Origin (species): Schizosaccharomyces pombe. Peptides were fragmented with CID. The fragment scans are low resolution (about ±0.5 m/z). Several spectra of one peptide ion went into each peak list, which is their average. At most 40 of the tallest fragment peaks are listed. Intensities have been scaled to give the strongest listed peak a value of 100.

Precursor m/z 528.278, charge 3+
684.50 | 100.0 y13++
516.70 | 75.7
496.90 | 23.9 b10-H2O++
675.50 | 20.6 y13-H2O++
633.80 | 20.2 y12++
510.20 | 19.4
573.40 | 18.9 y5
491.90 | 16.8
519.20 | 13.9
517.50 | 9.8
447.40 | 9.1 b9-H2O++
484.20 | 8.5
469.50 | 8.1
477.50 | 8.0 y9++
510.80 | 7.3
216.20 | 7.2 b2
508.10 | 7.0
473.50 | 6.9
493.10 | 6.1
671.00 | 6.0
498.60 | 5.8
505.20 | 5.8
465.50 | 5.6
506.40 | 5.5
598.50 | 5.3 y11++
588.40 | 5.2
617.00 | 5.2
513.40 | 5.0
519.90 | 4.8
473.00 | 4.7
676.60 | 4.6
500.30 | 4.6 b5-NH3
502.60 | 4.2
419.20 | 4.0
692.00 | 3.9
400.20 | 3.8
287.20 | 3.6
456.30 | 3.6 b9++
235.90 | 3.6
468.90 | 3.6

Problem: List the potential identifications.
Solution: SQTAELSGHVPVTTR [99%]

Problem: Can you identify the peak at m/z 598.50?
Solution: m/z 598.50 is identified as y11++, representing the last 11 residues (ELSGHVPVTTR), charge 2+.

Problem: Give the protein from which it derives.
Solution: ATP-dependent DNA helicase fml1 (fml1, Q9UT23), residues 145 to 159.

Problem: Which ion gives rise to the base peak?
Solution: At m/z 684.50 the ion is y13++, which denotes the last 13 residues (TAELSGHVPVTTR), charge 2+.

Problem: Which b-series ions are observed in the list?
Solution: b2 and b9.